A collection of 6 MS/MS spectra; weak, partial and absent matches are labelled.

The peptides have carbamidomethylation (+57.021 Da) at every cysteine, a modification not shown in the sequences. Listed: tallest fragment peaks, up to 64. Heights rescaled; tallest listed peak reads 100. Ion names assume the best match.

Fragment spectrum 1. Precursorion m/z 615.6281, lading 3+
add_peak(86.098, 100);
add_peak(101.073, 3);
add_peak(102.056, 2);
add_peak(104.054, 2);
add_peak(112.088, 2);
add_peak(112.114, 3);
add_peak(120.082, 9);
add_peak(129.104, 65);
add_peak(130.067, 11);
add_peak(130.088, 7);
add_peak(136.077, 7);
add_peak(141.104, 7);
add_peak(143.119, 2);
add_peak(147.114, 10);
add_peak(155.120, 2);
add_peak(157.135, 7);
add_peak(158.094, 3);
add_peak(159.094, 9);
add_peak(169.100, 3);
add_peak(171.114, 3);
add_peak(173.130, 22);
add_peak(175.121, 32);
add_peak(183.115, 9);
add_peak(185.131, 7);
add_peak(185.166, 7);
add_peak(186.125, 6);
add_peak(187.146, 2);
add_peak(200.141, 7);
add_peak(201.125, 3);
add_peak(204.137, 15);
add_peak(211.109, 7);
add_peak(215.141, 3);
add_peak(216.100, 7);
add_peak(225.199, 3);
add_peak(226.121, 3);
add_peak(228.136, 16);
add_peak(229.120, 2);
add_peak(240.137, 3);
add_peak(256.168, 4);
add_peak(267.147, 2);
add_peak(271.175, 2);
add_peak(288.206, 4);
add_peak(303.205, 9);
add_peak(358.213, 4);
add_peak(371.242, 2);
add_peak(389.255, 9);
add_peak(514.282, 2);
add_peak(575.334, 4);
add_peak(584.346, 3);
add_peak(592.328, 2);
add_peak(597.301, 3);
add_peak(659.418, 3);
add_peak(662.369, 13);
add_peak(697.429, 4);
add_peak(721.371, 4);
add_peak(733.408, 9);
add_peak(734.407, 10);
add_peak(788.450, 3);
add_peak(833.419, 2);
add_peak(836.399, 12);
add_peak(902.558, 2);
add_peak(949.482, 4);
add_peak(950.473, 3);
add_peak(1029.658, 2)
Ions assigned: no ion series assigned
Ranking: no peptide assigned

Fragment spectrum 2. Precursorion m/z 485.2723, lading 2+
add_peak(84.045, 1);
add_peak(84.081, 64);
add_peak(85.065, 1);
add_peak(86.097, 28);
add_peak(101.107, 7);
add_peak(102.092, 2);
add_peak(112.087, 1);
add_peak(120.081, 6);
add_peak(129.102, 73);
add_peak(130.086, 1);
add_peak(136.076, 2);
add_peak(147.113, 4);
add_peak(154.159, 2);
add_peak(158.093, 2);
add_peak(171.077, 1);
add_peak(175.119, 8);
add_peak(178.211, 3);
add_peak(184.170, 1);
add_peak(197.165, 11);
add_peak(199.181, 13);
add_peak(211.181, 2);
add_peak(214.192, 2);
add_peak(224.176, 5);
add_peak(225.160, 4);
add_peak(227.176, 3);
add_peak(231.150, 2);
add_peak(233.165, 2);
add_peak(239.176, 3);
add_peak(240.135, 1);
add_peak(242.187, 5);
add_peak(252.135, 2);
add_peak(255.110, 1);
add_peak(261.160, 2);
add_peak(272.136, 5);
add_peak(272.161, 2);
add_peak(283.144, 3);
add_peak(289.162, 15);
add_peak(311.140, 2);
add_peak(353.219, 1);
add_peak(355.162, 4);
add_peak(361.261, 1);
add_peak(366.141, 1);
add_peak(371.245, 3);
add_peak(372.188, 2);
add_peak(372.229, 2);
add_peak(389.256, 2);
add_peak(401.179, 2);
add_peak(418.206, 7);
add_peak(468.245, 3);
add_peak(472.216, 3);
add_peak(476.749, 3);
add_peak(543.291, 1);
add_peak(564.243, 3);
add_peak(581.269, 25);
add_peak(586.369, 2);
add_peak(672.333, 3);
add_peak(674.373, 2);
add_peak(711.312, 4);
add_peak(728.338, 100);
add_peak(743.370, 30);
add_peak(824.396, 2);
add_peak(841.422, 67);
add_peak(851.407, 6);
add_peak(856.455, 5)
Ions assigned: y1+ +R (175.119) | y5+ (728.338) | y6+ +L (841.422) | b2+ +KL (242.187) | y1-NH3+ (158.093) | y5-NH3+ (711.312) | y6-NH3+ (824.396) | y6-H3PO4++ (372.229) | b2-H2O+ (224.176) | b2-NH3+ (225.160) | a1+ (101.107) | a2+ (214.192) | prec-NH3++ (476.749) | internal-LI-CO (199.181) | internal-LI (227.176) | Imm-K-NH3 (84.081) | Imm-L/I (86.097) | Imm-R-NH3 (112.087)
Ranking:
* KLIT(+79.97)MKR: 0.95
Elemental formula: C39H77N12O12PS | Mass error: +6.0 ppm

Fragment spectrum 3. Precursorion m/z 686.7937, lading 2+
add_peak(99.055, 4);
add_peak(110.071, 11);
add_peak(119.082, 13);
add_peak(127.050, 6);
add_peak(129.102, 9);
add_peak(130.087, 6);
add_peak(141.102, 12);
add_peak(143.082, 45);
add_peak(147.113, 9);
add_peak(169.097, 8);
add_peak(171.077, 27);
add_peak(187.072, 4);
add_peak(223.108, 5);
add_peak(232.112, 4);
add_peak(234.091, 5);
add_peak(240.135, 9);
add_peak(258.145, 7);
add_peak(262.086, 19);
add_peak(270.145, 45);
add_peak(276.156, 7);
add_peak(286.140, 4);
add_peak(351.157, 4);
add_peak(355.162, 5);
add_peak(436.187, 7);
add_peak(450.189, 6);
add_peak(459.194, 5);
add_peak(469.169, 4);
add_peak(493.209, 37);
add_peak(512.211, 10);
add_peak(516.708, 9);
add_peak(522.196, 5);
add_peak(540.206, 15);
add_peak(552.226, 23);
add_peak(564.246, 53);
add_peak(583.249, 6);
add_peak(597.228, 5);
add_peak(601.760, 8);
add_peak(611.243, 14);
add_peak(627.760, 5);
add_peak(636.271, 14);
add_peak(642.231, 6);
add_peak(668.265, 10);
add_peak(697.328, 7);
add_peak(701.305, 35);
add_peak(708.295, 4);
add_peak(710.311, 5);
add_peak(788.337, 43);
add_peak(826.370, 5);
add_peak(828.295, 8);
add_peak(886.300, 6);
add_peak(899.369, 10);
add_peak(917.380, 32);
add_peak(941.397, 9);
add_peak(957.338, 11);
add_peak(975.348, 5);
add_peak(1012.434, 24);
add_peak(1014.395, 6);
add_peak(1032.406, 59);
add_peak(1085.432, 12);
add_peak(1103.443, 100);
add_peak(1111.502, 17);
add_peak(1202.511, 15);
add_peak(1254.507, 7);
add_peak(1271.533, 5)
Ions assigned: no ion series assigned
Ranking: no reliable match

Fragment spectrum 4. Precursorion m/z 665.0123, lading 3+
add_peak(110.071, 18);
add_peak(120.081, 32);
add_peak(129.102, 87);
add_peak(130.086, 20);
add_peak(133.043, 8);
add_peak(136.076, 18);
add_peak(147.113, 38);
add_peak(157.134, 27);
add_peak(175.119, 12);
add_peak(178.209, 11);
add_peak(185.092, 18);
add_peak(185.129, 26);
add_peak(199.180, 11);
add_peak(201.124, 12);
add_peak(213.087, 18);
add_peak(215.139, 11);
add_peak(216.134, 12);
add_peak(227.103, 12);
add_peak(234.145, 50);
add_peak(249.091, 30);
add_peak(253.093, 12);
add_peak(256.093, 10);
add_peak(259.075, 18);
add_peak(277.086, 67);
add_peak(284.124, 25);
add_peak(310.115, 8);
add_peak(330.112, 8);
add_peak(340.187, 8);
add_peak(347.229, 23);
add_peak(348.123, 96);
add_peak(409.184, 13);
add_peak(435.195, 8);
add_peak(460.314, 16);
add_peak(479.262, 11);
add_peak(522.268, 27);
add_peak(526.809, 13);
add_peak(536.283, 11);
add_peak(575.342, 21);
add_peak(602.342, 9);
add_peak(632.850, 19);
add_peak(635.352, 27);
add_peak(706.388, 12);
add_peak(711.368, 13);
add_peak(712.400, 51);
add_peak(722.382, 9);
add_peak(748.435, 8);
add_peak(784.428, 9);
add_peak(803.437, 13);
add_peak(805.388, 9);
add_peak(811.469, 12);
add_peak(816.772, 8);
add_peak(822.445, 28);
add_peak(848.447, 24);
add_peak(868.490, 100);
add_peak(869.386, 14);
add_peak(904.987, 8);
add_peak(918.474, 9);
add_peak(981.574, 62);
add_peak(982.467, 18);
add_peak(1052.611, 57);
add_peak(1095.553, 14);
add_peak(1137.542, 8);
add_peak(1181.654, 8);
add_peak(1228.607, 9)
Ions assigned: no ion series assigned
Ranking: no confident match

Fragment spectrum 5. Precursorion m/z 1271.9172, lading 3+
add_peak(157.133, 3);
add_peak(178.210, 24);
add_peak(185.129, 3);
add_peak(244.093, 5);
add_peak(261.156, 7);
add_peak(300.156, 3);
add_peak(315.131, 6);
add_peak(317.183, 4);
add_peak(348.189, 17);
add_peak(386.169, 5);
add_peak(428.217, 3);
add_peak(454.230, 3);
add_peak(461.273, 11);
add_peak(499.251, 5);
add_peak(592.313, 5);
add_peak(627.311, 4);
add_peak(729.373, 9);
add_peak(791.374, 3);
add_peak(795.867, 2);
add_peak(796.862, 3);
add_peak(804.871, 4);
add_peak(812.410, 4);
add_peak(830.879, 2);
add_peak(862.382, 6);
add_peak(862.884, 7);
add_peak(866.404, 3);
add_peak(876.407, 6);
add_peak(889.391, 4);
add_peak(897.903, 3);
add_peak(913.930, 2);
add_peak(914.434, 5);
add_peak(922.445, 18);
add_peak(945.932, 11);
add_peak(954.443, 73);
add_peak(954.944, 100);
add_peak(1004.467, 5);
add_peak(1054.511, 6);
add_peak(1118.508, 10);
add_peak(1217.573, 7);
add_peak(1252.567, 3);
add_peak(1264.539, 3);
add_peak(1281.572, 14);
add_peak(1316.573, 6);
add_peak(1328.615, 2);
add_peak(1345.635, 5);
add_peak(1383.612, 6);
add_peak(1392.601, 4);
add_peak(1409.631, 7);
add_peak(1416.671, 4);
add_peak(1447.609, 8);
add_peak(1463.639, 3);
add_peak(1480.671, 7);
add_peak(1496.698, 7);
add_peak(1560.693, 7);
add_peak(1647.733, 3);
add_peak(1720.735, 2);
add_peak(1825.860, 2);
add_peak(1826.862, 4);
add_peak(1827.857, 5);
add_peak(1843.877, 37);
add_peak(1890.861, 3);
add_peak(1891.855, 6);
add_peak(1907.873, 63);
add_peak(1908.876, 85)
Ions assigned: no ion series assigned
Ranking: unidentified

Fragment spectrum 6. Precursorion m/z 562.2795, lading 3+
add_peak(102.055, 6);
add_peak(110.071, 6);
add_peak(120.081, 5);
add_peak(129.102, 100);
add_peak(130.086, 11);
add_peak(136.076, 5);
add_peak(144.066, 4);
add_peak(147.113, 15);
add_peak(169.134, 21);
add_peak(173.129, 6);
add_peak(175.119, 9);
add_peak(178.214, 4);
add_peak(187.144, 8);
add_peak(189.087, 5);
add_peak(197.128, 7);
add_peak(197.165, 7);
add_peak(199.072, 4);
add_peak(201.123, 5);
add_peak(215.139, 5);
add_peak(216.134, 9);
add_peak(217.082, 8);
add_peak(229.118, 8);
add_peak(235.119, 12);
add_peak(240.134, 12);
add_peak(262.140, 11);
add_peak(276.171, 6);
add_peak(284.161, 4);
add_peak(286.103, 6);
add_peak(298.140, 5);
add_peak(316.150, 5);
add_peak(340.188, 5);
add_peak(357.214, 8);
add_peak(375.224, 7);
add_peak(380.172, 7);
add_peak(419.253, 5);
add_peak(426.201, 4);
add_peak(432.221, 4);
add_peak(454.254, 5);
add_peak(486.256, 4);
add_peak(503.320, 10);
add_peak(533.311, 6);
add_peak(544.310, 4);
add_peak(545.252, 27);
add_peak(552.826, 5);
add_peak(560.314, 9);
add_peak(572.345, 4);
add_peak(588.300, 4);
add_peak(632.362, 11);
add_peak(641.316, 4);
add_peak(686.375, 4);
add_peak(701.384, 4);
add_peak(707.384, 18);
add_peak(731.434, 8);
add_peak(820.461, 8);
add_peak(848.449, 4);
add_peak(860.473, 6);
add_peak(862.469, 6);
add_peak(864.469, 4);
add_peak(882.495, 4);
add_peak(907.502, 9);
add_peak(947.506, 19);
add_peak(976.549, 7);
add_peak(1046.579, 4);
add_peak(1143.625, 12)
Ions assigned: no ion series assigned
Ranking: no confident match

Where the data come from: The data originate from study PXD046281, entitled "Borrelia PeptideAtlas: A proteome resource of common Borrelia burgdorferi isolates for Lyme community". Source species: Borreliella burgdorferi.